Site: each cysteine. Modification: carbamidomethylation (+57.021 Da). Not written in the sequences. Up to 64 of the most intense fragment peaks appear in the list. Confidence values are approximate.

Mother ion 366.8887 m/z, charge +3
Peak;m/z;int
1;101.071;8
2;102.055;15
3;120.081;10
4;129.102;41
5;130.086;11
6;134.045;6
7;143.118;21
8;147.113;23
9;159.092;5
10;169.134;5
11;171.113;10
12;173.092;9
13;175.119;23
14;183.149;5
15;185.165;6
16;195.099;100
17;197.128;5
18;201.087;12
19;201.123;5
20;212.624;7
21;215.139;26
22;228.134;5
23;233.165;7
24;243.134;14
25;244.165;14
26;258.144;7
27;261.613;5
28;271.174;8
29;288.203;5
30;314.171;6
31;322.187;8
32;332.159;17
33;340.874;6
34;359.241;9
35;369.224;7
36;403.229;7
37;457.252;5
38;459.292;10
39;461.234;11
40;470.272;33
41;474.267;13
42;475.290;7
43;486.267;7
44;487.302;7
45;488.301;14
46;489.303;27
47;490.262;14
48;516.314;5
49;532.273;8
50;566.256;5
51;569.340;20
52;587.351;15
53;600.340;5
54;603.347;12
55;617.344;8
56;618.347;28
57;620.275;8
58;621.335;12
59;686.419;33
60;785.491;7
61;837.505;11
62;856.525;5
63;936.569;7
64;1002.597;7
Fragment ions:
147.113: y1
244.165: y2
459.292: y4
587.351: y5
686.419: y6
785.491: y7
856.525: y8
243.134: b2
314.171: b3
129.102: y1-H2O
130.086: y1-NH3
569.340: y5-H2O
215.139: a2
101.071: immonium Q
102.055: immonium E
Top hit: IEAVVQSKPK [secure]
PTMs: none
Error: -0.2 ppm
Intensity explained: 30%
Stretches of unproven order: I1-E2, S7-K8

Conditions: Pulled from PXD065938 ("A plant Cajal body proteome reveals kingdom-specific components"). Material from Nicotiana benthamiana was analysed. Sample details: material: leaf nuclear fractions and isolated Cajal bodies; extract: fluorescence-activated sorted nuclei and particles, crosslink reversed; method: label-free, Orbitrap Exploris 480, top20 HCD; pooled peak list. Proteolysis: trypsin. The peak lists were processed by MaxQuant, which moves fragments of known charge to their 1+ m/z.